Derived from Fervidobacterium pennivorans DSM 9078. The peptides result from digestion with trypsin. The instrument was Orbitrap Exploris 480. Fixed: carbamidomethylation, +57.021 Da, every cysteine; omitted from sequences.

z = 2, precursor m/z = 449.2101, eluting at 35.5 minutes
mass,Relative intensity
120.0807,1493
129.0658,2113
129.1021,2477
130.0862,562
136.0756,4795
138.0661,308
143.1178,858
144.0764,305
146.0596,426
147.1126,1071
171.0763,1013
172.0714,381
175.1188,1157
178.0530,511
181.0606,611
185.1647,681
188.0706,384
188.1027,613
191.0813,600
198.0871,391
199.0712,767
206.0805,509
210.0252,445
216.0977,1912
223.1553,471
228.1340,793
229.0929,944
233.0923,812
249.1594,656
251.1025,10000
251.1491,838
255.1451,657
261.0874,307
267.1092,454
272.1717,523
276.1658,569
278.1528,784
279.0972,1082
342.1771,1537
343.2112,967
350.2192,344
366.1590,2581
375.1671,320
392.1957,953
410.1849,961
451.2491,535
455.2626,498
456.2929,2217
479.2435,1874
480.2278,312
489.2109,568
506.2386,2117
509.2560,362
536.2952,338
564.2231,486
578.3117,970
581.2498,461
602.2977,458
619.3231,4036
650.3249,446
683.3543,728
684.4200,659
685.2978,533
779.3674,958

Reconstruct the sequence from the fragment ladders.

The precursor at m/z 449.2101 with charge 2+ has a neutral mass of 896.406 Da.

With water plus a proton (19.018) as the starting point, the y ladder from the C-terminus reads:
y1 147.1126: +128.0948 = K
y2 278.1528: +131.0402 = M
y3 392.1957: +114.0429 = N
y4 506.2386: +114.0429 = N
y5 619.3231: +113.0845 = L/I
Subtracting the last y ion from MH+: 278.09 = a gap consistent with D + Y, or F + M, or M + M(+15.99)

That gives <gap 278.09>LNNMK; these steps do not settle the rest. L = Leu or Ile.

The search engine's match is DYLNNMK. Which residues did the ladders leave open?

278.09: DY, 278.090 by calculation
Its calculated mass is 896.406 Da, and the precursor gives 896.406.

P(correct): 0.99
Explained peaks:
129.1021 → y1-H2O+
130.0862 → y1-NH3+
136.0756 → immonium Y
147.1126 → y1+
251.1025 → a2+
261.0874 → b2-H2O+
278.1528 → y2+
279.0972 → b2+
342.1771 → LNN internal
375.1671 → y3-NH3+
392.1957 → y3+
489.2109 → y4-NH3+
506.2386 → y4+
602.2977 → y5-NH3+
619.3231 → y5+
Likely also present: AVEHVNEIIAPR, charge 3, m/z 449.92; its peaks: y1+ 175.1188, y2+ 272.1717, y3+ 343.2112, y4+ 456.2929, b6+ 650.3249, b7+ 779.3674